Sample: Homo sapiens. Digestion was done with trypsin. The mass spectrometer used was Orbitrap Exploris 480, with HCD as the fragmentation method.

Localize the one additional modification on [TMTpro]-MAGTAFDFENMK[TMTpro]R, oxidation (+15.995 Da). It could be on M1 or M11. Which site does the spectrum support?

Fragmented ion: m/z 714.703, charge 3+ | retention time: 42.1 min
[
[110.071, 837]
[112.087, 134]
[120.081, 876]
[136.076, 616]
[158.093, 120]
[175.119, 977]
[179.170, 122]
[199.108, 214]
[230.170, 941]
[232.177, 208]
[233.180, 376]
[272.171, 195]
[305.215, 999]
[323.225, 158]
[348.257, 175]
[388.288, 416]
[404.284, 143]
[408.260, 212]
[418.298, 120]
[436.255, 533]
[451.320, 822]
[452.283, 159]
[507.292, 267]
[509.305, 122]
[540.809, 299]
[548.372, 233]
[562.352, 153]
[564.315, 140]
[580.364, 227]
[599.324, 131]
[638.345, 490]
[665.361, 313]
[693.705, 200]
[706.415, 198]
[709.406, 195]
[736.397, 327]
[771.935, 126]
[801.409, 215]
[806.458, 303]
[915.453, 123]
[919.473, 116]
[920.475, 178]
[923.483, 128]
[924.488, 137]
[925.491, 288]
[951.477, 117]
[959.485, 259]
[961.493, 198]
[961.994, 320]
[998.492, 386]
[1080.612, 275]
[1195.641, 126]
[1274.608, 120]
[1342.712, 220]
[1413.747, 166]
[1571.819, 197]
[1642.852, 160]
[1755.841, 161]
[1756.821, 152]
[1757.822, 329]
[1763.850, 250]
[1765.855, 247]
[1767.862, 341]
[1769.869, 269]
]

On the basis of b1 at 436.255, b5 at 736.397 and b7 at 998.492, the site that fits is M11, not M1. M11 is the site: [TMTpro]-MAGTAFDFENM[Oxidation]K[TMTpro]R.

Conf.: 0.99
Matched peaks:
112.087  imm R-17
120.081  imm F
158.093  y1-17
175.119  y1
305.215  tag ion
408.260  a1
436.255  b1
507.292  b2
564.315  b3
665.361  b4
736.397  b5
998.492  b7
1080.612  y6-64
1195.641  y7-64
1274.608  b9
1342.712  y8-64
1413.747  y9-64
1571.819  y11-64
1642.852  y12-64